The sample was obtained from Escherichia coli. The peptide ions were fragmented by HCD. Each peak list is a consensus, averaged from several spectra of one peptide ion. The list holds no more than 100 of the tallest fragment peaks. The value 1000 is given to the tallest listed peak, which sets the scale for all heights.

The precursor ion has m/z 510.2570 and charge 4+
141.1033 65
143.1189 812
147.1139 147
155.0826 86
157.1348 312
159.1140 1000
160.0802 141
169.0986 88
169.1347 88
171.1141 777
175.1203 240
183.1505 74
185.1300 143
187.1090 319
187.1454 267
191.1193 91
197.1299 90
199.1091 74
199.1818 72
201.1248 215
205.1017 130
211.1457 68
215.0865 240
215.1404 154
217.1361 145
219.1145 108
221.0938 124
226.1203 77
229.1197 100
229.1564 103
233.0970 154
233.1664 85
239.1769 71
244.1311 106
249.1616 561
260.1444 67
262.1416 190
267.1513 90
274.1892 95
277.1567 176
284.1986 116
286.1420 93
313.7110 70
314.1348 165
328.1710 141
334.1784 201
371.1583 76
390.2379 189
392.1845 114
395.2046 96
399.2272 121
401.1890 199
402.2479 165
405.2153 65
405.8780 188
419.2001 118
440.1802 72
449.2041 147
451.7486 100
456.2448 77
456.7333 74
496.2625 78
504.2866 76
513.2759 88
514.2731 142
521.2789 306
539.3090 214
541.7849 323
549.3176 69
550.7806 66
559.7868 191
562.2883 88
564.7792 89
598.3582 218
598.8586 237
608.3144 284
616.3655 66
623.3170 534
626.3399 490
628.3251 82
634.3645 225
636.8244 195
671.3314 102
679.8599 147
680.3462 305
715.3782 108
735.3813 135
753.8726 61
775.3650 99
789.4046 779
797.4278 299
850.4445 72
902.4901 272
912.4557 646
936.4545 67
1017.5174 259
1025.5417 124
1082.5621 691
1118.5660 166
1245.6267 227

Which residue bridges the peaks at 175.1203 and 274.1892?
Gap: 99.0689 | Match: valine (V) | Residue mass: 99.0684

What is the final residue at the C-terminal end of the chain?
Arginine (R)

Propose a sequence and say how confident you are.
SVMTLFSGPTDIYSHQVR
How sure: high, 99%

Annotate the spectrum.
| m/z | ion |
|---|---|
| 159.1140 | a2 |
| 789.4046 | y6 |
| 626.3399 | y5 |
| 187.1090 | b2 |
| 680.3462 | y12²⁺ |
| 608.3144 | y10²⁺ |
| 902.4901 | y7 |
| 1017.5174 | y8 |
| 175.1203 | y1 |
| 539.3090 | y4 |
| 401.1890 | b4-H2O |
| 636.8244 | y11²⁺ |
| 559.7868 | y9²⁺ |
| 405.8780 | y10³⁺ |
| 1118.5660 | y9 |
| 402.2479 | y3 |
| 314.1348 | internal PTD |
| 514.2731 | b5-H2O |
| 419.2001 | b4 |
| 392.1845 | internal DIY |
| 671.3314 | y12-H2O²⁺ |
| 451.7486 | y7²⁺ |
| 395.2046 | y6²⁺ |
| 274.1892 | y2 |
| 169.0986 | b2-H2O |
| 371.1583 | internal GPTD |
| 550.7806 | y9-H2O²⁺ |
| 405.2153 | internal LFSG |
| 753.8726 | y13²⁺ |